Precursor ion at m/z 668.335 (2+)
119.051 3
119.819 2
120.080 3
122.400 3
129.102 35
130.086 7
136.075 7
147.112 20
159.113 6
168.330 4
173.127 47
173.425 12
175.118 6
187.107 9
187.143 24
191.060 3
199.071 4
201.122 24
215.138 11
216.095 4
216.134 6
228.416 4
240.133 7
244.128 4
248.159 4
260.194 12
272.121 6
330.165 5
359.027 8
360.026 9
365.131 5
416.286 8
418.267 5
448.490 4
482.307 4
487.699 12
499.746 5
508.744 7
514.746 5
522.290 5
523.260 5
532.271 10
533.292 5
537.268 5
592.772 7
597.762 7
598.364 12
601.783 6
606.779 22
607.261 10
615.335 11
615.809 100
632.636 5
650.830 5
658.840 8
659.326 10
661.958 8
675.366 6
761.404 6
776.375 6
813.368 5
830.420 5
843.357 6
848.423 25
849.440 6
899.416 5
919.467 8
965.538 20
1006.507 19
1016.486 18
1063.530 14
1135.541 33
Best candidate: TVESASTEDGVLK
Confidence: 0.99
Backbone bonds with an ion: 8 of 12
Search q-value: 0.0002
Measured neutral mass: 1334.655 Da
Residues the ladder does not order: T1-V2, T7-D9, G10-V11
Annotated peaks:
  173.127 a2
  129.102 y1-H2O
  1135.541 y11
  848.423 y8
  201.122 b2
  147.112 y1
  1006.507 y10
  260.194 y2
  659.326 prec-H2O^2+
  919.467 y9
  416.286 y4
  130.086 y1-NH3
  272.121 DGV internal
  761.404 y7
  830.420 y8-H2O
  330.165 b3

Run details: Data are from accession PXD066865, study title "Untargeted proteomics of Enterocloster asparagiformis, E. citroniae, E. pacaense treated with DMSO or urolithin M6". The sample: material: cell lysate; treatment: vehicle (DMSO); time: 4 h. The proteins were cleaved with trypsin. MS instrument: Orbitrap Fusion.